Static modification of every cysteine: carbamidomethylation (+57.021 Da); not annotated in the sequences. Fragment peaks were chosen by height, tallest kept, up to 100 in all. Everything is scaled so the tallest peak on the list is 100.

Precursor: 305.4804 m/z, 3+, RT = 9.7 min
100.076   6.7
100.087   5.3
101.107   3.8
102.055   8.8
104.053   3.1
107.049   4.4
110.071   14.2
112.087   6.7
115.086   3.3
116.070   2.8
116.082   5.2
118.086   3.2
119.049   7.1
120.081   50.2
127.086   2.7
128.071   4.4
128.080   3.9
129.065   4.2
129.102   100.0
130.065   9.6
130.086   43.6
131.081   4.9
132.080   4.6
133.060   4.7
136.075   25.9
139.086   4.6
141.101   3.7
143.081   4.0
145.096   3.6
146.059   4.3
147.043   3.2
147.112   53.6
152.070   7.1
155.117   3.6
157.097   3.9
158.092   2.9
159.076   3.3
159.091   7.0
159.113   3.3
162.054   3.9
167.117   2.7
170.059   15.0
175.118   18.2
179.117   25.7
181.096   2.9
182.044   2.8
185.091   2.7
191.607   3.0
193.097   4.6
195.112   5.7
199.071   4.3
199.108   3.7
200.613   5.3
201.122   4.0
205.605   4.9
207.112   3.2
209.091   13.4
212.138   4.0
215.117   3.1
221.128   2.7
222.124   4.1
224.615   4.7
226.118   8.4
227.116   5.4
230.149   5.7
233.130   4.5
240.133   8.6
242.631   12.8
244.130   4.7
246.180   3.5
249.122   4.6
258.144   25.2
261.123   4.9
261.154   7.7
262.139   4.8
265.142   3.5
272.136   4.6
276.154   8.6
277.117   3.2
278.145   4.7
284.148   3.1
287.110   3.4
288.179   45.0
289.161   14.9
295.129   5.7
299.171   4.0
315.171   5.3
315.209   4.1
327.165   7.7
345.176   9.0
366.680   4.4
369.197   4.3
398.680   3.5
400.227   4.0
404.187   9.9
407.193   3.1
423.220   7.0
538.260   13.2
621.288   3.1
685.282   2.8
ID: TKDM(ox)FEK
Confidence: 99%
Modified residues: oxidation on M4
Molecular formula: C39H63N9O14S
Calculated mass: 913.4215 Da
Error: -2.3 ppm
Matched intensity: 40%
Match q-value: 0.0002
Precursor neutral mass: 913.419 Da
Peak annotations: imm(K) = 101.107, imm(E) = 102.055, imm(M) = 104.053, imm(F) = 120.081, y1-H2O = 129.102, y1-NH3 = 130.086, y1 = 147.112, b2-H2O = 212.138, b2 = 230.149, y2-H2O = 258.144, y2 = 276.154, y4-NH3^2 = 277.117, precursor-CH4SO^3 = 284.148, b3-H2O = 327.165, b3 = 345.176, y6-NH3^2 = 398.680, y6^2 = 407.193, y3 = 423.220, y5-CH4SO = 621.288, y5 = 685.282

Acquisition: Source species: Salmo salar. Experimental condition: material: blood serum. Enzyme: trypsin. Mass spectrometer: Q Exactive. Fragmentation method: HCD.